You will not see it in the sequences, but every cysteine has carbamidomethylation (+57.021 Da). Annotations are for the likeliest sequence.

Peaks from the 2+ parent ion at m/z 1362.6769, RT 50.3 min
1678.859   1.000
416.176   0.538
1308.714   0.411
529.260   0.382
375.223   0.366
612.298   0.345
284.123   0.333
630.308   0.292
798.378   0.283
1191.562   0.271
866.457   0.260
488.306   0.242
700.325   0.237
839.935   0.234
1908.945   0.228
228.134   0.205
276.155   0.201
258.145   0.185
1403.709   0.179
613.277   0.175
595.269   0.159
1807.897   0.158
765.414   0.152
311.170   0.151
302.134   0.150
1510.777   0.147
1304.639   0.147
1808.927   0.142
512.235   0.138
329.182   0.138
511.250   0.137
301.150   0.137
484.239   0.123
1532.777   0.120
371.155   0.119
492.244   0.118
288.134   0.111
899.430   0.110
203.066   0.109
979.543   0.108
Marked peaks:
276.16 y2
375.22 y3
488.31 y4
765.41 y6
866.46 y7
979.54 y8
1308.71 y12
1510.78 y14
1678.86 y16
839.94 y16++
1807.90 y17
1908.95 y18
203.07 b2
302.13 b3
416.18 b4
529.26 b5
630.31 b6
258.15 y2-H2O
284.12 b3-H2O
511.25 b5-H2O
512.24 b5-NH3
612.30 b6-H2O
613.28 b6-NH3
798.38 b7-H2O
899.43 b8-H2O
228.13 internal NL
288.13 internal TW
301.15 internal SVN
311.17 internal NLT-H2O
329.18 internal NLT
371.16 internal PASD
492.24 internal ITNY
Sequence: DSVNLTWTEPASDGGSKITNYIVEK (0.99)
Modifications: none; Calculated monoisotopic mass: 2723.3290 Da; Bonds covered: 16 of 24; Taxon: Homo sapiens; Precursor neutral mass: 2723.339 Da; Residues whose order the peaks leave open: D1-S2, P10-A11, S12-D13, G14-K17, N20-Y21, E24-K25

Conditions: The specimen is from Homo sapiens. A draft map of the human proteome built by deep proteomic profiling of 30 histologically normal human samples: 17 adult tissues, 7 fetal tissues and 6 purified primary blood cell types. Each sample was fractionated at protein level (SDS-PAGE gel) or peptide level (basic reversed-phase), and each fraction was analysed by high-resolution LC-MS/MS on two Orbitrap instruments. Recorded for this sample: clinical group: histologically normal; time: fetal; material: heart; extract: basic reversed-phase peptide fractionation; method: basic reversed-phase fractionation, LTQ Orbitrap Elite; fraction: 02. Proteolysis was carried out with trypsin. Which fragmentation method? HCD.